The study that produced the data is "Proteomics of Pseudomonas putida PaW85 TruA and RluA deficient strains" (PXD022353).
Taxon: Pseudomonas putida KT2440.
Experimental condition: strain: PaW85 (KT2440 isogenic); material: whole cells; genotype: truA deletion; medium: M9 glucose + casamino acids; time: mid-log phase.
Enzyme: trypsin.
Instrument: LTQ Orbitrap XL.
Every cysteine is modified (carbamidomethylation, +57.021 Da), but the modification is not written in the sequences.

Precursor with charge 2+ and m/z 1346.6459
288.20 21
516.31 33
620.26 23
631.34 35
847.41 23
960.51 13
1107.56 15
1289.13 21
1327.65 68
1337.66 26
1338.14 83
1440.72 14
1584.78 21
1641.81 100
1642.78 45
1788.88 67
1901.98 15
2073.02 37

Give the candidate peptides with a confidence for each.
DFKNDGNLFGGSIGYFLTDDVELR
Estimated confidence: confident
Also possible: none

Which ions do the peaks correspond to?
y2+ (288.20), y4+ (516.31), y5+ (631.34), y7+ (847.41), y8+ (960.51), y9+ (1107.56), y11+ (1327.65), y12+ (1440.72), y14+ (1584.78), y15+ (1641.81), y16+ (1788.88), y19+ (2073.02), y23++ (1289.13), b5+ (620.26), parent-NH3++ (1338.14)

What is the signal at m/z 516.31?
m/z 516.31 is due to y4+, that is, the last 4 residues (VELR), charge 1+.